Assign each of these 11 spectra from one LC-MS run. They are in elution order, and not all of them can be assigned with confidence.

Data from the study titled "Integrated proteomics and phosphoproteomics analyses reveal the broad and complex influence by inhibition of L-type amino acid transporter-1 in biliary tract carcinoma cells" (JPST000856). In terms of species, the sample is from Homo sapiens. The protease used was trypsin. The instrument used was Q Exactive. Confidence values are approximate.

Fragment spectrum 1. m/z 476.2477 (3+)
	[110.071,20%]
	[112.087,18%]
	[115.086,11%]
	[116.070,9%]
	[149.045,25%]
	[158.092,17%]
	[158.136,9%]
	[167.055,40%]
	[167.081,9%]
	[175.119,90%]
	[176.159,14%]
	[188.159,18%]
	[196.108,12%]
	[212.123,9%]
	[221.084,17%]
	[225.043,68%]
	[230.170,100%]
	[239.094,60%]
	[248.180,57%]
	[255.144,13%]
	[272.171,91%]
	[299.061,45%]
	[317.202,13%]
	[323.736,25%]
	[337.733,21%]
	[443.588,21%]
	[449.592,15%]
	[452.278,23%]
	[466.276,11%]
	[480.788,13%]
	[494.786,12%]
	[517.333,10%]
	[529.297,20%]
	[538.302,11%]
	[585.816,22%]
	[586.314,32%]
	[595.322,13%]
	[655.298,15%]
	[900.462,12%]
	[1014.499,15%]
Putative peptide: (tmt)-SK(tmt)PC(cam)GS(ph)PR, 0.99
PTMs: a TMT 6/10/11-plex tag on the N-terminus, a TMT 6/10/11-plex tag on K2, carbamidomethylation on C4 and phosphorylation on S6; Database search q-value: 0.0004; Protein's organism: Homo sapiens
Fragment assignments: 175.119 y1, 272.171 y2, 317.202 b1, 337.733 b2^2, 466.276 b4^2, 494.786 b5^2, 158.092 y1-NH3, 255.144 y2-NH3, 655.298 y6-H3PO4, 529.297 b6-H3PO4^2, 443.588 p-H3PO4^3, 112.087 imm(R-NH3), 230.170 cleaved tag

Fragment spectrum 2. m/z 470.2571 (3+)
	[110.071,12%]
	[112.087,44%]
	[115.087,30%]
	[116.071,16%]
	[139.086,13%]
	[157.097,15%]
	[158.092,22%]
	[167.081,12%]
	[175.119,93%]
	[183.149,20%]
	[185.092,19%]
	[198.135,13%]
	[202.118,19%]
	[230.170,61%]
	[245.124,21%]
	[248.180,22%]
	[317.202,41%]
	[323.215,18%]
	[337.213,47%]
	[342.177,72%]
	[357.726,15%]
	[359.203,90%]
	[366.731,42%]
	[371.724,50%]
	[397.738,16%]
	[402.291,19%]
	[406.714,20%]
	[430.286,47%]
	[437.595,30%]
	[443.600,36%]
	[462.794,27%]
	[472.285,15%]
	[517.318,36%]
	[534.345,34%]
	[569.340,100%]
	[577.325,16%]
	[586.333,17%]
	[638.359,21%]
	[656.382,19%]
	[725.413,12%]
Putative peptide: (tmt)-SLSRS(ph)PLPSR, 0.99
PTMs: a TMT 6/10/11-plex tag on the N-terminus and phosphorylation on S5; Protein's organism: Homo sapiens
Fragment assignments: 175.119 y1, 359.203 y3, 472.285 y4, 569.340 y5, 317.202 b1, 430.286 b2, 517.318 b3, 337.213 b4^2, 158.092 y1-NH3, 245.124 y2-NH3, 342.177 y3-NH3, 638.359 y6-H3PO4, 397.738 y7-H3PO4^2, 371.724 b5-H3PO4^2, 402.291 a2, 437.595 p-H3PO4^3, 157.097 int(PS-CO), 167.081 int(PS-H2O), 185.092 int(PS), 112.087 imm(R-NH3), 230.170 cleaved tag

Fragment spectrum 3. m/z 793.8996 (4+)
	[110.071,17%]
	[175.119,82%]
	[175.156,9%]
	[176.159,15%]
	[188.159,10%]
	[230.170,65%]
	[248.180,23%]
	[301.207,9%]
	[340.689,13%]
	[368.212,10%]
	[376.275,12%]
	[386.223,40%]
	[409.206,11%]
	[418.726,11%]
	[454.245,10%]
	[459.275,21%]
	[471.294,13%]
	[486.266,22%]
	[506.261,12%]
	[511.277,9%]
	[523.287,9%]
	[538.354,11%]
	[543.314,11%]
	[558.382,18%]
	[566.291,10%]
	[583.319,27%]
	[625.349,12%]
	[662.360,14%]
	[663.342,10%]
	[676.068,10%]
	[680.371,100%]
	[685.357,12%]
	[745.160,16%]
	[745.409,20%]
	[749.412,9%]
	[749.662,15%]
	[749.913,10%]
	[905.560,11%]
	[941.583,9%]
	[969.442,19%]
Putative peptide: (tmt)-SS(ph)PK(tmt)T(ph)PPRRPVPVADC(cam)EPPPVDR, 0.70 or (tmt)-S(ph)SPK(tmt)T(ph)PPRRPVPVADC(cam)EPPPVDR, 0.20
Too few site-determining ions to place the modification firmly.
Protein's organism: Homo sapiens
Fragment assignments, taking the likeliest candidate: 175.119 y1, 486.266 y4, 583.319 y5, 680.371 y6, 340.689 y6^2, 969.442 y8, 685.357 y18^3, 566.291 y5-NH3, 662.360 y6-H2O, 663.342 y6-NH3, 386.223 b2-H3PO4, 511.277 b5-H3PO4^2, 409.206 int(PPVD), 506.261 int(PPPVD), 230.170 cleaved tag

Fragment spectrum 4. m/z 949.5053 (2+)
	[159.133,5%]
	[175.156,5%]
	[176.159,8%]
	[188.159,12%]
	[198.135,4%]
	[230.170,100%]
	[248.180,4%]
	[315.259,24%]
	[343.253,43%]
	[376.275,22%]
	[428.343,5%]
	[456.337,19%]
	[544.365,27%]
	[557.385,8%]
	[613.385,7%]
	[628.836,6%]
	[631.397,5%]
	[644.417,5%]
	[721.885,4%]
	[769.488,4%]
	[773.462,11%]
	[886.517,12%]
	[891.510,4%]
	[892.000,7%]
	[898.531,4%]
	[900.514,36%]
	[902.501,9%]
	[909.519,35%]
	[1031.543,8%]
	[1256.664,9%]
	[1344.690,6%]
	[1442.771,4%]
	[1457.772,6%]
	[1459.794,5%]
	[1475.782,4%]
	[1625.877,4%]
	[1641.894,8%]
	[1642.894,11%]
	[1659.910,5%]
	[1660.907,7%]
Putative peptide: (tmt)-LITSEEERS(ph)PAK(tmt), 0.99
PTMs: a TMT 6/10/11-plex tag on the N-terminus, phosphorylation on S9 and a TMT 6/10/11-plex tag on K12; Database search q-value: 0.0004; Protein's organism: Homo sapiens
Fragment assignments: 376.275 y1, 544.365 y3, 343.253 b1, 456.337 b2, 557.385 b3, 644.417 b4, 773.462 b5, 902.501 b6, 1031.543 b7, 613.385 y4-H3PO4, 769.488 y5-H3PO4, 898.531 y6-H3PO4, 1344.690 y10-H3PO4, 1457.772 y11-H3PO4, 1256.664 b9-H3PO4, 628.836 b9-H3PO4^2, 315.259 a1, 428.343 a2, 900.514 p-H3PO4^2, 230.170 cleaved tag

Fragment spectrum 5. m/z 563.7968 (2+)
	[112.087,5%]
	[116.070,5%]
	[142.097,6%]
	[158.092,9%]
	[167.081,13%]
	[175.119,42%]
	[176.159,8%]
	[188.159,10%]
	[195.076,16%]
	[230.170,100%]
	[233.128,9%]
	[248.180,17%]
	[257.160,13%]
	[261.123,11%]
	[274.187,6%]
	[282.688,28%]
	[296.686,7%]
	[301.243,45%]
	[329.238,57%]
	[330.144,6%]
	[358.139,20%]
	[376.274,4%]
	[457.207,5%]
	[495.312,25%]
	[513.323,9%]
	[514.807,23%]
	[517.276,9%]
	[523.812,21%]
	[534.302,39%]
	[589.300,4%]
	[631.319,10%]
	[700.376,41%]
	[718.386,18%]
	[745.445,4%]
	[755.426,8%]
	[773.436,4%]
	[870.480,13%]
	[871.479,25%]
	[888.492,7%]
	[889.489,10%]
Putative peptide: (tmt)-VPS(ph)PYVR, 0.99
PTMs: a TMT 6/10/11-plex tag on the N-terminus and phosphorylation on S3; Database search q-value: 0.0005; Protein's organism: Homo sapiens
Fragment assignments: 175.119 y1, 274.187 y2, 534.302 y4, 329.238 b1, 158.092 y1-NH3, 257.160 y2-NH3, 517.276 y4-NH3, 700.376 y6-H3PO4, 495.312 b3-H3PO4, 755.426 b5-H3PO4, 301.243 a1, 514.807 p-H3PO4^2, 233.128 int(PY-CO), 261.123 int(PY), 112.087 imm(R-NH3), 230.170 cleaved tag

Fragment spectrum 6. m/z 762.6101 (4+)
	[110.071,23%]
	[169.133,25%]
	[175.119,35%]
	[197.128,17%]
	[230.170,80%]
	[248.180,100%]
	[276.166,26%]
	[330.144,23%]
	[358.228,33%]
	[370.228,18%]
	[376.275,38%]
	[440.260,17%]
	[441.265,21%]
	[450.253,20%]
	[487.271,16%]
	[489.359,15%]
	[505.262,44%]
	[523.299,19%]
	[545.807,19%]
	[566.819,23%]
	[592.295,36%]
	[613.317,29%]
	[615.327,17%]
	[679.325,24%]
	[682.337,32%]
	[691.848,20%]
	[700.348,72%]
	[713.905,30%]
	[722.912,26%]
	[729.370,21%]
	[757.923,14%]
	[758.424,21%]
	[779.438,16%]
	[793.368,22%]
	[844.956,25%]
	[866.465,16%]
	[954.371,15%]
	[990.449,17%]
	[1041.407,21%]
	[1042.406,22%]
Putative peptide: (tmt)-AGM(ox)SSNQS(ph)ISS(ph)PVLDAVPRTPSRER, 0.15 or (tmt)-AGM(ox)SSNQSISS(ph)PVLDAVPRT(ph)PSRER, 0.15 or (tmt)-AGM(ox)SSNQSIS(ph)S(ph)PVLDAVPRTPSRER, 0.10 or (tmt)-AGM(ox)SSNQSISS(ph)PVLDAVPRTPS(ph)RER, 0.10
Too few site-determining ions to place the modification firmly.
Fragment assignments, taking the likeliest candidate: 175.119 y1, 358.228 b2, 505.262 b3, 592.295 b4, 679.325 b5, 793.368 b6, 441.265 b3-CH4SO, 615.327 b5-CH4SO, 729.370 b6-CH4SO, 990.449 b8-H3PO4, 230.170 cleaved tag

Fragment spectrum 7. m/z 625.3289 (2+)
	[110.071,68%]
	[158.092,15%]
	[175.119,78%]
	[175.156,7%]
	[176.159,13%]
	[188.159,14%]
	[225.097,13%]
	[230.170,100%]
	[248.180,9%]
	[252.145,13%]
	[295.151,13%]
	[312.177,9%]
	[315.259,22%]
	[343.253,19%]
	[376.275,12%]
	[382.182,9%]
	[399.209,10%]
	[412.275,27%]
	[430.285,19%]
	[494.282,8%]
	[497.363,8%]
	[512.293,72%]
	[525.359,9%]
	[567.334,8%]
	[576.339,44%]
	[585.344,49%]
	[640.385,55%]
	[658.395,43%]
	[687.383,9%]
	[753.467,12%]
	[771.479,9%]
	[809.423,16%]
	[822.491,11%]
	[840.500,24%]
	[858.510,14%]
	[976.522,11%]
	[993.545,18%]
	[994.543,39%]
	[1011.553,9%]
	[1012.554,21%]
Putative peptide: (tmt)-LS(ph)LDLSHR, 0.99
PTMs: a TMT 6/10/11-plex tag on the N-terminus and phosphorylation on S2; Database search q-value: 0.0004; Protein's organism: Homo sapiens
Fragment assignments: 175.119 y1, 312.177 y2, 399.209 y3, 512.293 y4, 343.253 b1, 158.092 y1-NH3, 295.151 y2-NH3, 382.182 y3-NH3, 494.282 y4-H2O, 809.423 y7-H3PO4, 412.275 b2-H3PO4, 525.359 b3-H3PO4, 640.385 b4-H3PO4, 753.467 b5-H3PO4, 840.500 b6-H3PO4, 315.259 a1, 576.339 p-H3PO4^2, 225.097 int(SH), 110.071 imm(H), 230.170 cleaved tag

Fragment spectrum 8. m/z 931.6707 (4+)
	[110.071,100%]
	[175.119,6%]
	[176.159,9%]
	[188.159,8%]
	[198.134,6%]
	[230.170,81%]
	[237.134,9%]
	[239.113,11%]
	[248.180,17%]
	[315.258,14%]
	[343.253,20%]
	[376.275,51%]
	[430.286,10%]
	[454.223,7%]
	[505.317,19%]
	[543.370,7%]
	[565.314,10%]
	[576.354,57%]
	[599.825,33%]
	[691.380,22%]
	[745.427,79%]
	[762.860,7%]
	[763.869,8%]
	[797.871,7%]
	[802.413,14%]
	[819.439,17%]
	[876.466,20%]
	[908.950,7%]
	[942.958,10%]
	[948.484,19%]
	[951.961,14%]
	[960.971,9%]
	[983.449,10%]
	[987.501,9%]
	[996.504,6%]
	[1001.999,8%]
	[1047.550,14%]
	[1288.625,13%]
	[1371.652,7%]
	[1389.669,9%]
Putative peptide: (tmt)-ISLSDMPRS(ph)PMSTNSSVHTGS(ph)DVEQDAEK(tmt), 0.90 or (tmt)-ISLSDMPRS(ph)PMSTNSSVHT(ph)GSDVEQDAEK(tmt), 0.10
Too few site-determining ions to place the modification firmly.
PTMs: a TMT 6/10/11-plex tag on the N-terminus, phosphorylation on S9, phosphorylation on S21 and a TMT 6/10/11-plex tag on K29; Protein's organism: Homo sapiens
Fragment assignments, taking the likeliest candidate: 376.275 y1, 505.317 y2, 576.354 y3, 691.380 y4, 819.439 y5, 948.484 y6, 1047.550 y7, 343.253 b1, 430.286 b2, 543.370 b3, 745.427 b5, 876.466 b6, 565.314 b8^2, 762.860 b11^2, 802.413 y5-NH3, 1288.625 y10-H3PO4, 1389.669 y11-H3PO4, 763.869 y12-H3PO4^2, 599.825 b9-H3PO4^2, 951.961 b16-H3PO4^2, 315.258 a1, 237.134 int(VH), 239.113 int(HT), 110.071 imm(H), 230.170 cleaved tag

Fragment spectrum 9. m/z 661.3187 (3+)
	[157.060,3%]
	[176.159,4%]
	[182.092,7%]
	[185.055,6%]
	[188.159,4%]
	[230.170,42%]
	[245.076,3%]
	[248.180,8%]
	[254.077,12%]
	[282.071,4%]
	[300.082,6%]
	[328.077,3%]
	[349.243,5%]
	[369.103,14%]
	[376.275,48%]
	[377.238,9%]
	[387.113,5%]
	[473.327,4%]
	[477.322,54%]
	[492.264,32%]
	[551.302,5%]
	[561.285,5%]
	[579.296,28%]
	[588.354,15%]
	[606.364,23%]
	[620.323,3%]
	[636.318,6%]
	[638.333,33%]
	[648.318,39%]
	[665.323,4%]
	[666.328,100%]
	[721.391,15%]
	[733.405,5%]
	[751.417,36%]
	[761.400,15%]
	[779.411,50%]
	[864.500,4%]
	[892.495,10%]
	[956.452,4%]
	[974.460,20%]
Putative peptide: (tmt)-FDSSLLS(ph)SDDETK(tmt), 0.65 or (tmt)-FDSSLLSS(ph)DDETK(tmt), 0.30
Too few site-determining ions to place the modification firmly.
Protein's organism: Homo sapiens
Fragment assignments, taking the likeliest candidate: 376.275 y1, 477.322 y2, 606.364 y3, 721.391 y4, 377.238 b1, 492.264 b2, 579.296 b3, 666.328 b4, 779.411 b5, 892.495 b6, 588.354 y3-H2O, 561.285 b3-H2O, 648.318 b4-H2O, 761.400 b5-H2O, 349.243 a1, 551.302 a3, 638.333 a4, 751.417 a5, 864.500 a6, 245.076 int(DE), 230.170 cleaved tag

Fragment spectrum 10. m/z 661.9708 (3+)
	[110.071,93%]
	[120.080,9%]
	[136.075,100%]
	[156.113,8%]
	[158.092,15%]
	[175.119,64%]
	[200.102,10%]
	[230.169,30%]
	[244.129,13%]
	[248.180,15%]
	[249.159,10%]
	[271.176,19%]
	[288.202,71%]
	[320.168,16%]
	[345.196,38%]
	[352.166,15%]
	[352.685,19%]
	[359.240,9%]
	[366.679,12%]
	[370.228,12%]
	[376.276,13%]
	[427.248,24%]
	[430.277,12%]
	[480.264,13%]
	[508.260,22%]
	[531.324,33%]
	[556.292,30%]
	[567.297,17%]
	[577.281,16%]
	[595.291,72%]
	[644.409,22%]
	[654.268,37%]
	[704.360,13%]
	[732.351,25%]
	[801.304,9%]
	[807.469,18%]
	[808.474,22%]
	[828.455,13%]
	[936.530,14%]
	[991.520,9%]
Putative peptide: (tmt)-DYSHYYTT(ph)IQDLR, 0.50 or (tmt)-DYSHYYT(ph)TIQDLR, 0.40 or (tmt)-DYSHY(ph)YTTIQDLR, 0.05
Too few site-determining ions to place the modification firmly.
Protein's organism: Homo sapiens
Fragment assignments, taking the likeliest candidate: 175.119 y1, 288.202 y2, 345.196 b1, 508.260 b2, 595.291 b3, 732.351 b4, 366.679 b4^2, 158.092 y1-NH3, 271.176 y2-NH3, 828.455 y7-H3PO4, 991.520 y8-H3PO4, 577.281 b3-H2O, 480.264 a2, 567.297 a3, 704.360 a4, 110.071 imm(H), 136.075 imm(Y), 230.169 cleaved tag

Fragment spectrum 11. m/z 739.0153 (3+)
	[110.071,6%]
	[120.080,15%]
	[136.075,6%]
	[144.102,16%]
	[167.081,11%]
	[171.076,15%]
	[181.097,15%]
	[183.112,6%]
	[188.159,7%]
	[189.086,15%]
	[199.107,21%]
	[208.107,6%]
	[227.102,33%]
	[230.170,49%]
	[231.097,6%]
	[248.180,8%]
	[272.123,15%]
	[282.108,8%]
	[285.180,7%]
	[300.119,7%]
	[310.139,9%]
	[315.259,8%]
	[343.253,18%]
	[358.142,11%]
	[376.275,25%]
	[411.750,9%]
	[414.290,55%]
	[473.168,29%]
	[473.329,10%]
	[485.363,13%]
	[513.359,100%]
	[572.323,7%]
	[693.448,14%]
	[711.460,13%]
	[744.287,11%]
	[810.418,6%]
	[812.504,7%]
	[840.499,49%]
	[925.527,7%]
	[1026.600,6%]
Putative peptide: (tmt)-LAVPTEVSTEVPEMDTS(ph)T, 0.40 or (tmt)-LAVPTEVSTEVPEMDT(ph)ST, 0.20 or (tmt)-LAVPTEVST(ph)EVPEMDTST, 0.15 or (tmt)-LAVPTEVSTEVPEMDTST(ph), 0.10
Too few site-determining ions to place the modification firmly.
Protein's organism: Homo sapiens
Fragment assignments, taking the likeliest candidate: 343.253 b1, 414.290 b2, 513.359 b3, 711.460 b5, 840.499 b6, 1026.600 b8, 189.086 y2-H3PO4, 693.448 b5-H2O, 315.259 a1, 485.363 a3, 812.504 a6, 181.097 int(PT-H2O), 199.107 int(PT), 227.102 int(PE), 231.097 int(TE), 358.142 int(PEM), 473.168 int(PEMD), 230.170 cleaved tag